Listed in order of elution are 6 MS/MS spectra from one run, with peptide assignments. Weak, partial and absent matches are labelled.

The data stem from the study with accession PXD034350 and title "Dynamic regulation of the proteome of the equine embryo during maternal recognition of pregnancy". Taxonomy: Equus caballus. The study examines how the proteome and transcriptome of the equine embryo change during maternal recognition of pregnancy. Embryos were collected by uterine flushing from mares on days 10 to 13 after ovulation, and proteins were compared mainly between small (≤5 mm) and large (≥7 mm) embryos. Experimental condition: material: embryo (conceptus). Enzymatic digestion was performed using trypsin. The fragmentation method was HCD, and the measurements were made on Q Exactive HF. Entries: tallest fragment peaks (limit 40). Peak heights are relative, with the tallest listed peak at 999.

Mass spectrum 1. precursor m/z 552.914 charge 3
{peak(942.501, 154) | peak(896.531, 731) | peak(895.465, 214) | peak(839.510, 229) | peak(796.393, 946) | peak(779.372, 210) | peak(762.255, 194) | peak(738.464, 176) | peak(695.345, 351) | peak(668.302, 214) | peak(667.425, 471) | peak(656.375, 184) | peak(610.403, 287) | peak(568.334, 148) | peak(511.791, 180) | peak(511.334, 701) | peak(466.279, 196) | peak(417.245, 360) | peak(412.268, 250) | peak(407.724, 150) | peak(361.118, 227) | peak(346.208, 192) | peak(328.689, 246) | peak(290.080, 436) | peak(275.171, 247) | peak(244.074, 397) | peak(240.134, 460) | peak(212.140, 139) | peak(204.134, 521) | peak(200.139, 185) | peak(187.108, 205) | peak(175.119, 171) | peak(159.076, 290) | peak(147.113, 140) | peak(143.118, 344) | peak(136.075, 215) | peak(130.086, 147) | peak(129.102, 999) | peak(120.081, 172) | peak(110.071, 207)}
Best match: (carb)-MDATANDVTNDRYK
ID confidence: 0.85
Also possible: none close
Elemental formula: C66H105N21O27S; Bond coverage: 7 of 13; From protein: Protein disulfide-isomerase (PDIA4, F6WGL8)
Identified fragments: 129.10 (y1-18), 130.09 (y1-17), 136.08 (imm(Y)), 147.11 (y1), 290.08 (b2), 361.12 (b3), 466.28 (y3), 695.35 (y5), 779.37 (y6-17), 796.39 (y6), 895.47 (y7)

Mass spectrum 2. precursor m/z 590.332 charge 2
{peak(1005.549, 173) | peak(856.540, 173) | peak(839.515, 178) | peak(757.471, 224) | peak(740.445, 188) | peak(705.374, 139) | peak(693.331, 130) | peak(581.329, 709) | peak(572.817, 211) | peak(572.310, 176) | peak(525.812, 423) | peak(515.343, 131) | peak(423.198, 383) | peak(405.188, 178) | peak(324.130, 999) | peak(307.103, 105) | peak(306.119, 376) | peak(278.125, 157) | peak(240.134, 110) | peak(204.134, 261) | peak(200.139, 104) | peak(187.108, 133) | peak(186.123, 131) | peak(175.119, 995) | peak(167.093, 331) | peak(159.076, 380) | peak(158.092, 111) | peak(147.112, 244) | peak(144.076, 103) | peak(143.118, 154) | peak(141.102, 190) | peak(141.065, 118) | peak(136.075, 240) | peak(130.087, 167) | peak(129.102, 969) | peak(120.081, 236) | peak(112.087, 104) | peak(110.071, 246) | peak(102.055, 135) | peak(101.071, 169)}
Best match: EH(cam)VIEALRR
ID confidence: 0.70
Also possible: none close
Identified fragments: 102.06 (a1), 110.07 (imm(H)), 112.09 (imm(R-17)), 158.09 (y1-17), 175.12 (y1), 306.12 (b2-18), 324.13 (b2), 405.19 (b3-18), 423.20 (b3), 515.34 (y4), 525.81 (y8(2+)), 581.33 (precursor-18(2+)), 740.45 (y6-17), 757.47 (y6), 839.52 (y7-17), 856.54 (y7), 1005.55 (b8)

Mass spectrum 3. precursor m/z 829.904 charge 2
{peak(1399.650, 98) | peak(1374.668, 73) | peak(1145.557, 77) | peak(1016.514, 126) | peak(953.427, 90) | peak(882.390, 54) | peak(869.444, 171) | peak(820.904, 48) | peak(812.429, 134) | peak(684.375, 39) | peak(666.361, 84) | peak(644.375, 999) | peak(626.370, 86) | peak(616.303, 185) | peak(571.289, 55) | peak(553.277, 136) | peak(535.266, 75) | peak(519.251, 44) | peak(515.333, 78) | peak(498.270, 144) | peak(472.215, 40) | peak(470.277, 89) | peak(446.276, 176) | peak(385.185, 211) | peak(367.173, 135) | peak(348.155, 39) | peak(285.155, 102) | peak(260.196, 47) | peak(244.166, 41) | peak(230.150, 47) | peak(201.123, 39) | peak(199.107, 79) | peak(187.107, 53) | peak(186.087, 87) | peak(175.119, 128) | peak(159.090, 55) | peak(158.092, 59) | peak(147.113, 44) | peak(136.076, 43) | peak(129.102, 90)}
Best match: NAVTQEFGPVPD(cam)TAR
ID confidence: 0.40
Also possible: none close
Identified fragments: 158.09 (a2), 175.12 (y1), 186.09 (b2), 285.16 (b3), 519.25 (y4), 616.30 (y5), 812.43 (y7), 820.90 (precursor-18(2+)), 869.44 (y8), 1016.51 (y9), 1145.56 (y10), 1374.67 (y12)

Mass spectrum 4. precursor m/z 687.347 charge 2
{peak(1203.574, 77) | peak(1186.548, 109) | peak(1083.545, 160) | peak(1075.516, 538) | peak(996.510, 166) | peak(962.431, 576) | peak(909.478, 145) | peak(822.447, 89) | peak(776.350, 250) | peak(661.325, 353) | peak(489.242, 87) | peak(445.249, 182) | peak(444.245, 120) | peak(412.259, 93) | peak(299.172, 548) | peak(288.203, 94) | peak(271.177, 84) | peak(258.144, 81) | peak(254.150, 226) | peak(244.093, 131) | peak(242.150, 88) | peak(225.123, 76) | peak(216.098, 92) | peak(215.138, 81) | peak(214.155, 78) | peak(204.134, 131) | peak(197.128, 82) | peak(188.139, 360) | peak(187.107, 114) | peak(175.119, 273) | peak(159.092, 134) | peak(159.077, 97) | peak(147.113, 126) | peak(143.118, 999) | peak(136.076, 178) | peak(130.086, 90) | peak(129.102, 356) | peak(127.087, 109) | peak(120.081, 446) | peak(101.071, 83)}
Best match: (cam)-LQIWDTAGQER
ID confidence: 0.65
Also possible: (cam)-LQLWDTAGQER (0.20)
Identified fragments (first sequence): 101.07 (imm(Q)), 143.12 (a1), 159.09 (imm(W)), 175.12 (y1), 214.16 (int QI-28), 242.15 (int QI), 271.18 (a2), 299.17 (b2), 412.26 (b3), 489.24 (y4), 661.33 (y6), 776.35 (y7), 962.43 (y8), 1075.52 (y9), 1186.55 (y10-17), 1203.57 (y10)

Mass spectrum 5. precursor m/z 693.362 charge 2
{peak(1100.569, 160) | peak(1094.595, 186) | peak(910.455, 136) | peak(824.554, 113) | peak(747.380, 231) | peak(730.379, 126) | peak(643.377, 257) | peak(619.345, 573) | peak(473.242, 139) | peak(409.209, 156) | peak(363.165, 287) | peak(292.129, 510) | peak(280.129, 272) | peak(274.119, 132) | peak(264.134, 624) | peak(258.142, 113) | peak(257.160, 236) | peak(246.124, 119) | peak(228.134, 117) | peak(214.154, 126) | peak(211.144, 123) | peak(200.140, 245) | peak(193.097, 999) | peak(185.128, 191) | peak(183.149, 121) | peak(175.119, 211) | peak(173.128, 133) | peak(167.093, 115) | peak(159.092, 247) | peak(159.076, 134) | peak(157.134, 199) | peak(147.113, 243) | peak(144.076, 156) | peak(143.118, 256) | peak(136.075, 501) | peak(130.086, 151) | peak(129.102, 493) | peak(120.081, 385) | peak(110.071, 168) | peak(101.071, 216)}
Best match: (cam)-YAALYQPLFDK
ID confidence: 0.65
Also possible: none close
Identified fragments: 101.07 (imm(Q)), 120.08 (imm(F)), 129.10 (y1-18), 130.09 (y1-17), 136.08 (imm(Y)), 147.11 (y1), 157.13 (int AL-28), 183.15 (int PL-28), 185.13 (int AL), 193.10 (a1), 211.14 (int PL), 264.13 (a2), 274.12 (b2-18), 292.13 (b2), 363.17 (b3), 409.21 (y3), 473.24 (int PLFD), 619.35 (y5), 730.38 (y6-17), 1094.60 (y9)

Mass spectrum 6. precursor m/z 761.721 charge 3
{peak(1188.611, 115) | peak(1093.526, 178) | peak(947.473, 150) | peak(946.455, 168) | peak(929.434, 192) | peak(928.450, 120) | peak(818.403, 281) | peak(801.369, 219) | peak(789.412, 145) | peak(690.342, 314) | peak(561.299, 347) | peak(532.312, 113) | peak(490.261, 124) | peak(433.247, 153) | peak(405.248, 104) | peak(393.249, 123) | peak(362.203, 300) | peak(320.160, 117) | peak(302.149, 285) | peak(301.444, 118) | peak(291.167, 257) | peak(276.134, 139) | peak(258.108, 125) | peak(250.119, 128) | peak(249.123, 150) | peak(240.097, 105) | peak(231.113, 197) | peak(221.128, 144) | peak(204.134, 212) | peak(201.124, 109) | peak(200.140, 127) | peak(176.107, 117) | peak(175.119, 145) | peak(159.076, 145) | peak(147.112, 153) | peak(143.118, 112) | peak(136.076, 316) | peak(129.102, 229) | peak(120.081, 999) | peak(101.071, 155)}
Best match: FTALVQELTNAFQQEAQASGK with an M+2 precursor
ID confidence: 0.99
Also possible: none close
Elemental formula: C100H157N27O34; Bond coverage: 15 of 20
Identified fragments: 101.07 (imm(Q)), 120.08 (imm(F)), 129.10 (y1-18), 147.11 (y1), 159.08 (int AS), 204.13 (y2), 221.13 (a2), 231.11 (b2-18), 240.10 (int QE-18), 249.12 (b2), 258.11 (int QE), 276.13 (int FQ), 291.17 (y3), 302.15 (b3-18), 320.16 (b3), 362.20 (y4), 405.25 (a4), 433.25 (b4), 490.26 (y5), 532.31 (b5), 561.30 (y6), 690.34 (y7), 789.41 (b7), 801.37 (y8-17), 818.40 (y8), 928.45 (y9-18), 929.43 (y9-17), 946.46 (y9), 1093.53 (y10)